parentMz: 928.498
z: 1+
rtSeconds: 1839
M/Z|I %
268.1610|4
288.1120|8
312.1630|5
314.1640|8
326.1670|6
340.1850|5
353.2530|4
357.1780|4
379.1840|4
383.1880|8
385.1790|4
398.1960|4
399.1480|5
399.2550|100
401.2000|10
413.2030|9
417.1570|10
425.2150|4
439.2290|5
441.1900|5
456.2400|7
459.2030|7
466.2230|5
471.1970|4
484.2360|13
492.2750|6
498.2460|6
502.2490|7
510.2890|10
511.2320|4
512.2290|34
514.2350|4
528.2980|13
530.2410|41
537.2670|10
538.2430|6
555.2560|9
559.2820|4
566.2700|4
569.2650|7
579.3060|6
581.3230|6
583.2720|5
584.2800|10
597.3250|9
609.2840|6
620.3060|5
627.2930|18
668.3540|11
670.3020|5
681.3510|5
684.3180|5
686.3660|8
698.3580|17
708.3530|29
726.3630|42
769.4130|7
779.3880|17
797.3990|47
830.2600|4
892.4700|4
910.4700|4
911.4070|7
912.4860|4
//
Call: LEASEPVAL
Assignment confidence: confident
Runners-up: none in contention
Matched intensity: 68% | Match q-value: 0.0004 | Protein's organism: Homo sapiens | Neutral mass: 927.491 Da
Ions assigned: PVA internal 268.16, EAS internal 288.11, EPV internal 326.17, b4-18 383.19, y4 399.26, b4 401.20, SEPV internal 413.20, EASE internal 417.16, a5 502.25, y5-18 510.29, b5-18 512.23, y5 528.30, b5 530.24, y6-18 597.33, b6-18 609.28, b6 627.29, y7-18 668.35, y7 686.37, a7 698.36, b7-18 708.35, b7 726.36, a8 769.41, b8-18 779.39, b8 797.40

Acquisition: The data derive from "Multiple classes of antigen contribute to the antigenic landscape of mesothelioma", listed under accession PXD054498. Species sampled: Homo sapiens. The sample: material: pleural effusion cells; clinical group: epithelioid malignant pleural mesothelioma; extract: HLA class I peptides (W6/32 immunoprecipitation). Data were acquired on peptides that had not been treated with a protease. Data were collected on Bruker Daltonics timsTOF series.